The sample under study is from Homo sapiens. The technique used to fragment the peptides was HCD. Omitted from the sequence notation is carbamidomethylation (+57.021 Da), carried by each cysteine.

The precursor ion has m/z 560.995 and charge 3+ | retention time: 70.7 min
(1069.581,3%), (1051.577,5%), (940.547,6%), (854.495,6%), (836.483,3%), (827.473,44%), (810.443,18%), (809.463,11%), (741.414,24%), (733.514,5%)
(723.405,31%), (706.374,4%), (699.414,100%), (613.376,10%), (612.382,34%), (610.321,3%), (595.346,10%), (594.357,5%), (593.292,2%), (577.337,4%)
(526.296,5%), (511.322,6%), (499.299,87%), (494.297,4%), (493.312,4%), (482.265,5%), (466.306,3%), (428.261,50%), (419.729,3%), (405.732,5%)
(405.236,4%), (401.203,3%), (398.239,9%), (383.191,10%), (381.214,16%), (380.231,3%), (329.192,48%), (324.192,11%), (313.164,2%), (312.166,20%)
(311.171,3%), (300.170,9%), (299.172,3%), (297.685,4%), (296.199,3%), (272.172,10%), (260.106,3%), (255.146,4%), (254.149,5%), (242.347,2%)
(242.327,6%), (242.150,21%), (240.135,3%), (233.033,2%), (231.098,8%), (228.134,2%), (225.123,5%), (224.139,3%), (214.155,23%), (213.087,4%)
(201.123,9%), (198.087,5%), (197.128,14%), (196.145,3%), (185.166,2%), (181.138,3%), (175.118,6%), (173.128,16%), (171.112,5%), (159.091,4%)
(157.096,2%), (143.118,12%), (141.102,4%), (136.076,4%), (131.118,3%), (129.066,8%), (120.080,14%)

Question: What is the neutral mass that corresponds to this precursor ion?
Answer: Evaluating 3 × (m/z − 1.00728) gives 1679.963 Da.

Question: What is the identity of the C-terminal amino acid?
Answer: R, arginine.

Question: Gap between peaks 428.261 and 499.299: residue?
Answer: The residue mass of alanine (A) is 71.037, which matches the gap of 71.038.

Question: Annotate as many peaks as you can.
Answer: 175.12 = y1, 272.17 = y2, 329.19 = y3, 428.26 = y4, 499.30 = y5, 699.41 = y7, 827.47 = y8, 940.55 = y9, 242.15 = b2, 398.24 = b4, 511.32 = b5, 741.41 = b7, 854.50 = b8, 1069.58 = b10, 255.15 = y2-NH3, 312.17 = y3-NH3, 809.46 = y8-H2O, 810.44 = y8-NH3, 405.24 = y8-H2O^2, 526.30 = y10-H2O^2, 224.14 = b2-H2O, 225.12 = b2-NH3, 324.19 = b3-NH3, 380.23 = b4-H2O, 381.21 = b4-NH3, 493.31 = b5-H2O, 494.30 = b5-NH3, 594.36 = b6-H2O, 595.35 = b6-NH3, 723.41 = b7-H2O, 836.48 = b8-H2O, 1051.58 = b10-H2O, 214.16 = a2, 143.12 = internal-GL-CO, 157.10 = internal-VG, 171.11 = internal-GL, 173.13 = internal-SL-CO, 201.12 = internal-SL, 213.09 = internal-TE-H2O, 228.13 = internal-AVG, 231.10 = internal-TE, 254.15 = internal-VGP, 401.20 = internal-GLTE

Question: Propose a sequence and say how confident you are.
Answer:
  QIVGLTELQSLAVGPR - 99%

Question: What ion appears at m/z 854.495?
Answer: You are looking at b8 at m/z 854.495, which corresponds to the first 8 residues (QIVGLTEL), charge 1+.